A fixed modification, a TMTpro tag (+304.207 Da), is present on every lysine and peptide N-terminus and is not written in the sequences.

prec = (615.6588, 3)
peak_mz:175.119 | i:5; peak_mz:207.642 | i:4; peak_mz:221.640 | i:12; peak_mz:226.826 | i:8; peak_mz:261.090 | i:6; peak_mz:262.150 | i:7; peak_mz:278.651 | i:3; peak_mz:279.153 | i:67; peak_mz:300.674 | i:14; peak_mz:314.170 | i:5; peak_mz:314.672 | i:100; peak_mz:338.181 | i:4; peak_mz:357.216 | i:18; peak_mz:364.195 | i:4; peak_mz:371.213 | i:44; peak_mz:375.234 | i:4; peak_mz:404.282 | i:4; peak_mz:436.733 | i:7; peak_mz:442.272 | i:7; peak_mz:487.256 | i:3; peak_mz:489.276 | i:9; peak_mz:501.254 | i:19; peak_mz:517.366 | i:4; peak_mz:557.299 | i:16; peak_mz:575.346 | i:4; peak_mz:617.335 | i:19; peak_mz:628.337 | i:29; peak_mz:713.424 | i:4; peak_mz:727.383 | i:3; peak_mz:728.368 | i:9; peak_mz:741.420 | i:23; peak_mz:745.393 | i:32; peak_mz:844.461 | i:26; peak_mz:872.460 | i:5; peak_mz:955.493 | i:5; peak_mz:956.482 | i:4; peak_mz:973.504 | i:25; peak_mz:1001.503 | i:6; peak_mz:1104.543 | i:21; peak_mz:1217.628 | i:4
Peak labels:
- 175.12: y1
- 221.64: b1^2
- 261.09: internal ME
- 262.15: y2
- 279.15: b2^2
- 314.67: b3^2
- 364.20: y6-H2O^2
- 371.21: b4^2
- 375.23: y3
- 436.73: b5^2
- 442.27: b1
- 487.26: y8^2
- 489.28: y4
- 501.25: b6^2
- 557.30: b2
- 617.34: y5
- 628.34: b3
- 713.42: a4
- 727.38: y6-H2O
- 728.37: y6-NH3
- 741.42: b4
- 745.39: y6
- 844.46: y7
- 872.46: b5
- 955.49: y8-H2O
- 956.48: y8-NH3
- 973.50: y8
- 1001.50: b6
- 1104.54: y9
- 1217.63: y10
Ranking:
  HDALMEVQQNISR 0.99
PTMs: only the fixed ones
Intensity explained: 89%
Backbone bonds with an ion: 12 of 12
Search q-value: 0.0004
Protein: Ribosomal protein uS12 methylthiotransferase RimO (rimO, Q6MGT1)
Neutral mass: 1843.955 Da
Residues whose order the peaks leave open: none

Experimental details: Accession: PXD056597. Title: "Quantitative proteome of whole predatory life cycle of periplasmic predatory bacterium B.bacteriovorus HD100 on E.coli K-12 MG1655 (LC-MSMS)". Organism(s): Bdellovibrio bacteriovorus HD100. Experimental condition: strain: HD100 and K-12 MG1655; material: cell pellet; genotype: wild type; medium: Ca/HEPES buffer. The proteins had been digested by trypsin. Data acquired on Orbitrap Fusion Lumos.